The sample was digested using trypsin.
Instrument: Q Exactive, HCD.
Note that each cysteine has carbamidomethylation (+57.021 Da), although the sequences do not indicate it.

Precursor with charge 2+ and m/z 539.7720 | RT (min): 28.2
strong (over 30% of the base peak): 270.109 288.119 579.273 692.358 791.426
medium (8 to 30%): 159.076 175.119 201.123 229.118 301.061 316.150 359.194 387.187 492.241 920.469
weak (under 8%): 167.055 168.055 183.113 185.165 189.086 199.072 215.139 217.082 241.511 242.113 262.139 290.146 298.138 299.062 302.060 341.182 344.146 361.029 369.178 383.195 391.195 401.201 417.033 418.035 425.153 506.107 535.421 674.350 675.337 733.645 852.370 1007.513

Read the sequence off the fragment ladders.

The neutral mass is 1077.529 Da for the 2+ precursor at m/z 539.7720.

Take water plus a proton (19.018) as the start and read the y series from the C-terminus:
y1 175.119: +156.101 = R
y2 290.146: +115.027 = D
y3 391.195: +101.049 = T
y4 492.241: +101.046 = T
y5 579.273: +87.032 = S
y6 692.358: +113.085 = L/I
y7 791.426: +99.068 = V
y8 920.469: +129.043 = E
Delta mass, final y ion to intact peptide (MH+): 158.07 = a gap consistent with A + S, or G + T

The b ladder begins at 1.007 (a proton) and is read from the N-terminus:
b2 159.076: +158.069 = a gap consistent with A + S, or G + T
b3 288.119: +129.043 = E
b4 387.187: +99.068 = V

Together the steps give (158.069 Da)EVLSTTDR, with each open stretch written as its mass. L = Leu or Ile.

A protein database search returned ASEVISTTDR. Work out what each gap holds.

AS weighs 158.069, for the gap of 158.069.
The whole peptide comes to 1077.530 Da, against 1077.529 measured.

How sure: near certain
Ion assignments: 159.08 is b2, 175.12 is y1, 183.11 is internal-IS-H2O, 189.09 is internal-ST, 199.07 is internal-SE-H2O, 201.12 is internal-IS, 217.08 is internal-SE, 229.12 is internal-EV, 270.11 is b3-H2O, 288.12 is b3, 290.15 is y2, 298.14 is internal-SEV-H2O, 316.15 is internal-SEV, 359.19 is a4, 369.18 is b4-H2O, 387.19 is b4, 391.20 is y3, 492.24 is y4, 579.27 is y5, 674.35 is y6-H2O, 675.34 is y6-NH3, 692.36 is y6, 791.43 is y7, 920.47 is y8